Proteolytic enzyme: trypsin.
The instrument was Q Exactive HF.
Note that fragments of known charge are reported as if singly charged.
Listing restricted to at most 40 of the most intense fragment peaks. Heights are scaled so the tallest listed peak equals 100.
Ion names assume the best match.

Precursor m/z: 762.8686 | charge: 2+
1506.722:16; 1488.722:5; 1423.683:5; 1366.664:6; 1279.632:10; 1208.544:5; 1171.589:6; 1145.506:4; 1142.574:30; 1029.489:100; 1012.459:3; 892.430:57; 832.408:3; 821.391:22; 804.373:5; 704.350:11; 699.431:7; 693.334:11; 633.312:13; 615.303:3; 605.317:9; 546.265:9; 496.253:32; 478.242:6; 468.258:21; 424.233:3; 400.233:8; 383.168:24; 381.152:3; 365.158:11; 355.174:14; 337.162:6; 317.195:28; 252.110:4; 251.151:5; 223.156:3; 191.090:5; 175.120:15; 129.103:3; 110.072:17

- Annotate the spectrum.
  y(1) 175.12 | y(3) 317.20 | y(6) 546.27 | y(7) 693.33 | y(8) 821.39 | y(9) 892.43 | y(10) 1029.49 | y(11) 1142.57 | y(12) 1279.63 | y(13) 1366.66 | y(14) 1423.68 | b(4) 383.17 | b(5) 496.25 | b(6) 633.31 | b(7) 704.35 | b(8) 832.41 | b(12) 1208.54 | y(8)-NH3 804.37 | y(10)-NH3 1012.46 | b(4)-H2O 365.16 | b(5)-H2O 478.24 | b(6)-H2O 615.30 | a(4) 355.17 | a(5) 468.26 | a(6) 605.32 | int. HL-CO 223.16 | int. HL 251.15 | int. HAQ 337.16 | Imm-H 110.07

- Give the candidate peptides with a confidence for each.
  TGSHLHAQFGGDAAR 0.99

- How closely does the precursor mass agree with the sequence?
  Since the calculated m/z is 762.8687, the error works out to -0.2 ppm.

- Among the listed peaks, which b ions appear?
  b4, b5, b6, b7, b8 and b12.

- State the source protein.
  Fatty acyl-CoA reductase (acr2, A0ABY3YXS5), residues 198 to 212.

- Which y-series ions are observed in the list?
  y1, y3, y6, y7, y8, y9, y10, y11, y12, y13 and y14.